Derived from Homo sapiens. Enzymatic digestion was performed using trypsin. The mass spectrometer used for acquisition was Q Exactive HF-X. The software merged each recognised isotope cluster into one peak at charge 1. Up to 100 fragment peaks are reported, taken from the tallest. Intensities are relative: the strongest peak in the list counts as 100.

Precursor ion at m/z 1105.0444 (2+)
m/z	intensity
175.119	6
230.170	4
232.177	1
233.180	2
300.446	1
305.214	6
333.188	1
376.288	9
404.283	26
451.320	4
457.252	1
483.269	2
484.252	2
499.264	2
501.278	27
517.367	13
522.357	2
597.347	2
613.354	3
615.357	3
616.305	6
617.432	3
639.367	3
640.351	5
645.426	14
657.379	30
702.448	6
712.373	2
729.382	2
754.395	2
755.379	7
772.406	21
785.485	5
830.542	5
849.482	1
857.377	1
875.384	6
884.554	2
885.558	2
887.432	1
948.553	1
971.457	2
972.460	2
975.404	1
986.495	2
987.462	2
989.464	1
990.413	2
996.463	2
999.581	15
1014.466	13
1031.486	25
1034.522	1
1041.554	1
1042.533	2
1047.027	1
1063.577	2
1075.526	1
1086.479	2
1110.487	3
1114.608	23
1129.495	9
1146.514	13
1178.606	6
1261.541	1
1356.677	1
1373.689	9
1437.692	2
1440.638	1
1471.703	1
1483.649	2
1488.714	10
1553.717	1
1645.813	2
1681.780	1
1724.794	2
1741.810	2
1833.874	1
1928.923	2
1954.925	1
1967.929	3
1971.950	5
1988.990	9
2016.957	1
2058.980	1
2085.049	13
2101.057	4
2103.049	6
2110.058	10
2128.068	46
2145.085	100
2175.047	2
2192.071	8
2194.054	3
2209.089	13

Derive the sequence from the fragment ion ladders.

Precursor neutral mass is 2208.074 Da (m/z 1105.0444, charge state 2+).

Beginning at water plus a proton (19.018), read the y ions from the C-terminus:
y1 175.119: +156.101 = R
y3 333.188: +158.069 = possibly A + S, or G + T
y5 501.278: +168.090 = possibly A + P
y6 657.379: +156.101 = R
y7 772.406: +115.027 = D
y8 887.432: +115.026 = D
y10 1031.486: +144.054 = possibly G + S
y11 1146.514: +115.028 = D
y12 1261.541: +115.027 = D
Interval from the last y ion to the full peptide (MH+): 947.54 = unidentified residues

b ladder, read from the N-terminal end, beginning with a proton (1.007):
b1 404.283: +403.276 = V with the terminal +304.21
b2 517.367: +113.084 = L/I
b3 645.426: +128.059 = Q
b4 702.448: +57.022 = G
b5 849.482: +147.034 = M(+15.99)
b6 948.553: +99.071 = V
b7 1063.577: +115.024 = D
b8 1178.606: +115.029 = D
b ion 1437.692: +259.086 = possibly C(+57.02) + V, or M + Q

These steps get as far as (tmtpro)-VLQGM(ox)VDD{144.054}DDR{168.090}{158.069}R, leaving the gaps open. Leu and Ile weigh the same, so both are written L.

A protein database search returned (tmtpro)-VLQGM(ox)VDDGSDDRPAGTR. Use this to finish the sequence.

144.054 Da is GS, whose residues add up to 144.053.
168.090 Da is PA, whose residues add up to 168.090.
158.069 Da is GT, whose residues add up to 158.069.
The peptide's calculated mass is 2208.077 Da.

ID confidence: 99%
Fragment assignments:
  175.119 y1
  333.188 y3
  501.278 y5
  657.379 y6
  772.406 y7
  887.432 y8
  1031.486 y10
  1146.514 y11
  1261.541 y12
  404.283 b1
  517.367 b2
  645.426 b3
  702.448 b4
  849.482 b5
  948.553 b6
  1063.577 b7
  1178.606 b8
  1437.692 b11
  483.269 y5-H2O
  484.252 y5-NH3
  639.367 y6-H2O
  640.351 y6-NH3
  754.395 y7-H2O
  755.379 y7-NH3
  1014.466 y10-NH3
  1129.495 y11-NH3
  1741.810 y17-CH4SO
  785.485 b5-CH4SO
  884.554 b6-CH4SO
  999.581 b7-CH4SO
  1114.608 b8-CH4SO
  1373.689 b11-CH4SO
  1488.714 b12-CH4SO
  2016.957 b17-H2O
  376.288 a1
  617.432 a3
  2209.089 precursor
  305.214 tag ion
  885.558 b6-CH4SO+i